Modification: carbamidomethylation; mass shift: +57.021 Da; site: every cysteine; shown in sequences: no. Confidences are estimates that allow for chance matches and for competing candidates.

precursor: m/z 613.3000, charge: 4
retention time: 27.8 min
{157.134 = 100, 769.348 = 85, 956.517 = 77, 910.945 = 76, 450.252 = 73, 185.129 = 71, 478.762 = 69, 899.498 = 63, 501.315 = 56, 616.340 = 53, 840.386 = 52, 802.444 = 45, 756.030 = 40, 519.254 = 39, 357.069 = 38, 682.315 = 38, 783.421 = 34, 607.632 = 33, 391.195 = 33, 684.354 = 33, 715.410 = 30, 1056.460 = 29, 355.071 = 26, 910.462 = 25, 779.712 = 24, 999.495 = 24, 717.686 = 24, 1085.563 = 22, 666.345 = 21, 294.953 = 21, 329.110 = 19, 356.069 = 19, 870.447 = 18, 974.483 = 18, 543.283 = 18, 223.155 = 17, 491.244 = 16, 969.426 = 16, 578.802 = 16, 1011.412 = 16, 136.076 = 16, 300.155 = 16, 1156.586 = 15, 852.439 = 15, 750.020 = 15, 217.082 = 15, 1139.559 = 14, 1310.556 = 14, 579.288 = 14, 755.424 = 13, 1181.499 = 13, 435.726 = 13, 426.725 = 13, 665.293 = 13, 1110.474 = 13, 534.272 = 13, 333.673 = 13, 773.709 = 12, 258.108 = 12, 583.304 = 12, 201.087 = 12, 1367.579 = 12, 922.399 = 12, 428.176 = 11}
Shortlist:
1. LADSGSVPHDSQ[Deamidated]VAEGPSVDTRPK, probability 0.98
Modified residues: deamidation on Q12
Monoisotopic mass: 2449.1721 Da
Explained intensity: 53%
Protein's organism: Homo sapiens
Neutral mass: 2449.171 Da
Residues whose order the peaks leave open: S4-V7, P8-V13, T21-K24
Interpreted peaks: {"157.134": "a2", "185.129": "b2", "201.087": "internal AE", "217.082": "internal SQ[Deamidated]", "258.108": "internal AEG", "300.155": "b3", "450.252": "y8²⁺", "478.762": "y9²⁺", "501.315": "y4", "534.272": "y10-H2O²⁺", "543.283": "y10²⁺", "578.802": "y11²⁺", "607.632": "y17³⁺", "616.340": "y5", "665.293": "internal PHDSQ[Deamidated]V", "715.410": "y6", "717.686": "y21³⁺", "756.030": "y22³⁺", "779.712": "y23³⁺", "802.444": "y7", "899.498": "y8", "910.945": "y17²⁺", "956.517": "y9", "1085.563": "y10", "1156.586": "y11"}

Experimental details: Species sampled: Homo sapiens. The digest was prepared with trypsin. Fragmentation type: HCD.